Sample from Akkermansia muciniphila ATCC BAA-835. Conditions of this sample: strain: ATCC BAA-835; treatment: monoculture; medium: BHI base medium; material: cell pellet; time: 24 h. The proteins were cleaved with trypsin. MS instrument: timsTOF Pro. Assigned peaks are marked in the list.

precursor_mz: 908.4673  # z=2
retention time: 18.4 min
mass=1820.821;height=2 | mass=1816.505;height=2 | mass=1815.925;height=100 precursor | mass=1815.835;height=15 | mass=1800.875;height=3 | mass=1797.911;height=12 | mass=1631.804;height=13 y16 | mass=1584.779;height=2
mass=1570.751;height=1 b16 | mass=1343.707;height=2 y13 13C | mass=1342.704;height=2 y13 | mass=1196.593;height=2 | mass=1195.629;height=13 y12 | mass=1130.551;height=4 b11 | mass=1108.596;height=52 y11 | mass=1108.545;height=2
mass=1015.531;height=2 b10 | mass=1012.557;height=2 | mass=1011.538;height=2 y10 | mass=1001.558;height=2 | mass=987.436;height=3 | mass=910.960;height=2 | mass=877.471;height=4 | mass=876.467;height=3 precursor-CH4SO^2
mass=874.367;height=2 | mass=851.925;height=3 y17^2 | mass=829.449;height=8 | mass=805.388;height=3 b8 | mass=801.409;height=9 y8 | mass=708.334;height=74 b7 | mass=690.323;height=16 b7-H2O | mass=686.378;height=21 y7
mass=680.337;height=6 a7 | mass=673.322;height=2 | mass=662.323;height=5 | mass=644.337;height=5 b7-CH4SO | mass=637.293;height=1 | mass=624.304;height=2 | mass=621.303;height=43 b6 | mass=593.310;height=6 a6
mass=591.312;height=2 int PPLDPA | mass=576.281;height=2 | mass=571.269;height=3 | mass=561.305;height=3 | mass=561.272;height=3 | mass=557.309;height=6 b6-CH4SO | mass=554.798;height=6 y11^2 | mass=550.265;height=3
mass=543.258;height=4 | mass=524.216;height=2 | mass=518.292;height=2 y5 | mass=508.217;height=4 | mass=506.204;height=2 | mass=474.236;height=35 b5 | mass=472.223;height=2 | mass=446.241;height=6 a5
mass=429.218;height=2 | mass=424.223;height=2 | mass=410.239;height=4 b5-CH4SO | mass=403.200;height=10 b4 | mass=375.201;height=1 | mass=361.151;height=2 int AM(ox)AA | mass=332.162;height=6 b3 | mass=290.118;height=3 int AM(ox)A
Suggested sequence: LAM(ox)AAFSPPLDPAGNTVK
Match confidence: very strong, 99%
Mods: oxidation on M3
Theoretical neutral mass: 1814.9237 Da
Precursor mass error: -2.0 ppm
Explained intensity: 81%
Bonds covered: 12 of 17
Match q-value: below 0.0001
Protein: Glutaminase (glsA, B2UL96)
Location: 277-294
Measured neutral mass: 1814.920 Da
Order not shown by the fragments: P9-L10, P12-A13, G14-T16, V17-K18